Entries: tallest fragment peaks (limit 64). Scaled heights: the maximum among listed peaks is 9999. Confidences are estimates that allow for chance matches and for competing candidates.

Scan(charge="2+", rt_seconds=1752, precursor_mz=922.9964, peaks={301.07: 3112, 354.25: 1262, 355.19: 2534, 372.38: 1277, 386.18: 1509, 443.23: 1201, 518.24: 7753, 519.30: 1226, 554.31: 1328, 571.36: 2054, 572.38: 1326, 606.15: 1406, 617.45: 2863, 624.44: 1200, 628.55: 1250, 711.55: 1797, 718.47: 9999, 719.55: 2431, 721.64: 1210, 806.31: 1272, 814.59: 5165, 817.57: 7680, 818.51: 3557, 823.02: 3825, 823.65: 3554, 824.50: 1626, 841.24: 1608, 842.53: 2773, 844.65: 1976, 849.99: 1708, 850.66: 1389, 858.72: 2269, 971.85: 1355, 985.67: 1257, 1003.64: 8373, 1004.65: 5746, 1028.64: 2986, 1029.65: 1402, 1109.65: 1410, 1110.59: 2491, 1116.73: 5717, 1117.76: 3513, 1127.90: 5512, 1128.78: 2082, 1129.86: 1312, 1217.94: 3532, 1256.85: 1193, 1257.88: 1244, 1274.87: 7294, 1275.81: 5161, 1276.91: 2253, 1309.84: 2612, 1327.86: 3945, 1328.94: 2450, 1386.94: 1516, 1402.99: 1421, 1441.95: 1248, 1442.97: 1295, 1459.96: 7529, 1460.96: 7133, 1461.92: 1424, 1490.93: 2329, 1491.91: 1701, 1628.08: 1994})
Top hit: AEGKGQGTLSVVTVYHAK (0.99)
PTMs: none
Elemental formula: C81H133N23O26
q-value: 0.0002
Peak labels: {"355.19": "y(3)", "386.18": "b(4)", "443.23": "b(5)", "518.24": "y(4)", "519.30": "y(4) iso1", "554.31": "b(6)-NH3", "571.36": "b(6)", "617.45": "y(5)", "628.55": "b(7)", "711.55": "b(8)-H2O", "718.47": "y(6)", "719.55": "y(6) iso1", "721.64": "y(14)-H2O^2+", "817.57": "y(7)", "818.51": "y(7) iso1", "823.02": "y(16)^2+", "842.53": "b(9)", "985.67": "y(9)-H2O", "1003.64": "y(9)", "1004.65": "y(9) iso1", "1028.64": "b(11)", "1029.65": "b(11) iso1", "1109.65": "b(12)-H2O", "1110.59": "b(12)-NH3", "1116.73": "y(10)", "1117.76": "y(10) iso1", "1217.94": "y(11)", "1256.85": "y(12)-H2O", "1257.88": "y(12)-NH3", "1274.87": "y(12)", "1275.81": "y(12) iso1", "1309.84": "b(14)-H2O", "1327.86": "b(14)", "1328.94": "b(14) iso1", "1402.99": "y(13)", "1441.95": "y(14)-H2O", "1459.96": "y(14)", "1460.96": "y(14) iso1", "1490.93": "b(15)", "1491.91": "b(15) iso1"}

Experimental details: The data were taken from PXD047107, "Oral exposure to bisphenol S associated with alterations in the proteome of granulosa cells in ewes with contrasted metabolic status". Organism of origin: Ovis aries. The study examines how chronic oral bisphenol S exposure (0 or 50 µg/kg/day) affects the granulosa cell proteome of ewes on restricted or well-fed diets, in a 2x2 design with 4 pooled biological replicates per group. The sample: strain: Ile-de-France; material: granulosa cells from preovulatory follicles; fraction: gel band 1. For digestion, trypsin was used. Mass spectrometer: LTQ Orbitrap Velos. Fragment tolerance: 0.5 m/z.